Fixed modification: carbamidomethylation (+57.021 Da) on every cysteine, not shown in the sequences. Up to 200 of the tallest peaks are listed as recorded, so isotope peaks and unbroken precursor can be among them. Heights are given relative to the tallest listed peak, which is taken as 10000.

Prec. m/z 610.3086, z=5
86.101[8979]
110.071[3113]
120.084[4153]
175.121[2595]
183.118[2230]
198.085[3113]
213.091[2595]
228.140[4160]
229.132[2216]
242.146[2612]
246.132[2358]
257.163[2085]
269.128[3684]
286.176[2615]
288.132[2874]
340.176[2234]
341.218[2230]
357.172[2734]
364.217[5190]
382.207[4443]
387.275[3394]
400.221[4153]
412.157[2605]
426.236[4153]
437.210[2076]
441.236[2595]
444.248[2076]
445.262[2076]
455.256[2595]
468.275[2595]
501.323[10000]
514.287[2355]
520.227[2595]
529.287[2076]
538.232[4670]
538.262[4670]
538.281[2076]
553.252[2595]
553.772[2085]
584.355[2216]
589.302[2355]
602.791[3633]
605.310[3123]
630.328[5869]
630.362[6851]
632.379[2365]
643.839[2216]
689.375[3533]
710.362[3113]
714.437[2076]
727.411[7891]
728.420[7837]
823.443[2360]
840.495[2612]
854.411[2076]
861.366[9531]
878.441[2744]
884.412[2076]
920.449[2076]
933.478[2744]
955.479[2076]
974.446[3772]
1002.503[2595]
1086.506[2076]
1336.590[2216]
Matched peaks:
| m/z | ion |
|---|---|
| 175.12 | y1 |
| 387.28 | y3 |
| 501.32 | y4 |
| 630.36 | y5 |
| 727.41 | y6 |
| 364.22 | y6^2+ |
| 840.50 | y7 |
| 689.38 | y12^2+ |
| 605.31 | y16^3+ |
| 400.22 | b5 |
| 884.41 | b17^2+ |
| 257.16 | y2-17 |
| 382.21 | b5-18 |
| 854.41 | b9-18 |
| 286.18 | TAL internal |
| 110.07 | imm(H) |
| 120.08 | imm(F) |
Assignment: LGGTALAQCFSQLGEHPPDLDLPENLVR (0.90)
Modified residues: only the fixed ones; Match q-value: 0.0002; From protein: Phosphoribosylformylglycinamidine synthase (PFAS, O15067); Position in protein: 863-890; Species: Homo sapiens; Order not fixed by the main ion series: L1-A5, L6-Q12, L13-H16, P18-D21, L26-V27

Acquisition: Sample organism: Homo sapiens. Experimental condition: strain: 201B7 induced pluripotent stem cell line (passage 32); material: cell lysate tryptic digest. Digestion of the proteins employed trypsin. Acquired on TripleTOF 5600.